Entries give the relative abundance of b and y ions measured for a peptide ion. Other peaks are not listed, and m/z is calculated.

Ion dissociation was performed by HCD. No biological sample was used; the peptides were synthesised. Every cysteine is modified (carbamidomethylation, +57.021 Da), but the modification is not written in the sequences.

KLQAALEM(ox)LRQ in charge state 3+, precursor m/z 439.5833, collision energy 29
(147.076, 13.00) y1
(208.634, 1.00) y3 2+
(221.145, 1.00) b4 2+
(242.186, 4.00) b2
(256.663, 7.00) b5 2+
(282.152, 8.00) y4 2+
(303.178, 33.01) y2
(346.673, 5.00) y5 2+
(370.245, 13.00) b3
(377.727, 2.00) b7 2+
(403.215, 8.00) y6 2+
(416.262, 54.00) y3
(441.282, 39.99) b4
(512.319, 100.00) b5
(563.297, 64.01) y4
(585.837, 7.00) b10 2+
(625.403, 38.99) b6
(692.340, 46.00) y5
(754.446, 11.00) b7
(805.424, 9.00) y6
(901.481, 2.00) b8

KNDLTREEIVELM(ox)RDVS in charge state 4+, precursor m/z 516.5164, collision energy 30
(106.050, 43.99) y1
(205.118, 4.00) y2
(358.172, 3.00) b3
(368.687, 8.00) y6 2+
(471.256, 2.00) b4
(476.246, 9.00) y4
(493.749, 35.01) b8 2+
(550.291, 100.00) b9 2+
(581.973, 5.00) b14 3+
(599.825, 43.99) b10 2+
(620.316, 56.01) b15 3+
(623.282, 27.00) y5
(653.339, 31.01) b16 3+
(664.346, 49.00) b11 2+
(720.888, 4.00) b12 2+
(736.366, 18.01) y6
(865.408, 7.00) y7
(929.970, 3.00) b15 2+
(986.490, 2.00) b8

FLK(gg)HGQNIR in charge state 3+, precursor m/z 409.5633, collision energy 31
(175.119, 27.00) y1
(261.160, 8.00) b2
(288.203, 7.00) y2
(320.682, 4.00) b4 2+
(362.696, 62.99) y6 2+
(402.246, 25.00) y3
(413.222, 3.00) b6 2+
(483.765, 29.00) y7 2+
(530.305, 13.00) y4
(540.307, 13.00) y8 2+
(587.326, 100.00) y5
(640.357, 2.00) b4
(724.385, 81.01) y6

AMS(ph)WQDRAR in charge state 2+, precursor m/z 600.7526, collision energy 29
(175.119, 45.00) y1
(203.085, 5.00) b2
(246.156, 17.00) y2
(402.257, 85.99) y3
(416.215, 100.00) y6 2+
(499.714, 15.00) y7 2+
(517.284, 8.00) y4
(645.343, 10.00) y5
(831.422, 11.00) y6

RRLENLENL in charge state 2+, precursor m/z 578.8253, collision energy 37
(132.102, 12.28) y1
(246.145, 15.78) y2
(278.172, 26.32) b4 2+
(313.210, 7.02) b2
(335.193, 47.36) b5 2+
(375.187, 3.51) y3
(391.735, 19.30) b6 2+
(426.294, 3.51) b3
(456.257, 100.00) b7 2+
(513.278, 42.11) b8 2+
(555.336, 8.77) b4
(669.379, 12.28) b5
(782.463, 5.26) b6
(911.506, 12.28) b7
(1000.542, 3.51) y8

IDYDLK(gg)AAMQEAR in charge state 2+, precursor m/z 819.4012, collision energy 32
(175.119, 8.00) y1
(229.118, 16.00) b2
(246.156, 12.00) y2
(375.199, 8.00) y3
(392.182, 5.00) b3
(503.257, 11.00) y4
(507.209, 23.00) b4
(509.759, 5.00) y8 2+
(566.301, 5.00) y9 2+
(620.293, 3.00) b5
(634.298, 25.00) y5
(705.335, 45.00) y6
(776.372, 100.00) y7
(862.430, 5.00) b6
(1018.510, 54.98) y8
(1131.594, 18.99) y9
(1246.621, 16.00) y10
(1409.684, 6.00) y11
(1524.711, 3.00) y12